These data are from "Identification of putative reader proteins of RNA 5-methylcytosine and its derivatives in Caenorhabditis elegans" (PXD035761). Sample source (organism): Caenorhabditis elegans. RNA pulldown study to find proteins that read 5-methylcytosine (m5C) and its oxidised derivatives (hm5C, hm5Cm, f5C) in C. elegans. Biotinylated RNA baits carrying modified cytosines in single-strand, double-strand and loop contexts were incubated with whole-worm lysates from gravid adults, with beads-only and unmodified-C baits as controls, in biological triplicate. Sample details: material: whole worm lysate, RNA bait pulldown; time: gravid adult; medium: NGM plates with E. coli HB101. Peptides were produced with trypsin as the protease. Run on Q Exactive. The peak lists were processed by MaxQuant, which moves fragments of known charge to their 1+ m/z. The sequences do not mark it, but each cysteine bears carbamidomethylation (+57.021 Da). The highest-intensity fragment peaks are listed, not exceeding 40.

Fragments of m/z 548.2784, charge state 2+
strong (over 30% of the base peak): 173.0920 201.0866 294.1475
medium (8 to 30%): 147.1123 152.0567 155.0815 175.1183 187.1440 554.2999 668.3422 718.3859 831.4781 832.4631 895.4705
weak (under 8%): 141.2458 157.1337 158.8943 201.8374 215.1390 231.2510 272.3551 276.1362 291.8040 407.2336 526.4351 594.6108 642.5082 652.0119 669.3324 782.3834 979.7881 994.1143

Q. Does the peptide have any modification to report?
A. Yes, as follows: oxidation on M8.

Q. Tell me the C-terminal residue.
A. The residue is lysine (K).

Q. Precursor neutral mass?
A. 1094.542 Da, calculated as (m/z − 1.00728) × 2.

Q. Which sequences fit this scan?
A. AELNNFLM[Oxidation]K
How sure: 99%
Runners-up: n/a

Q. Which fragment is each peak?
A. 147.11 -> y(1), 294.15 -> y(2), 407.23 -> y(3), 554.30 -> y(4), 668.34 -> y(5), 782.38 -> y(6), 895.47 -> y(7), 201.09 -> b(2), 276.14 -> y(2)-H2O, 718.39 -> y(6)-CH4SO, 173.09 -> a(2)

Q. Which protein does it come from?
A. Small ribosomal subunit protein uS3 (rps-3, P48152), residues 21 to 29.

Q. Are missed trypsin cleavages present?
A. No missed cleavages.

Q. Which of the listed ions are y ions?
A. y1, y2, y3, y4, y5, y6 and y7.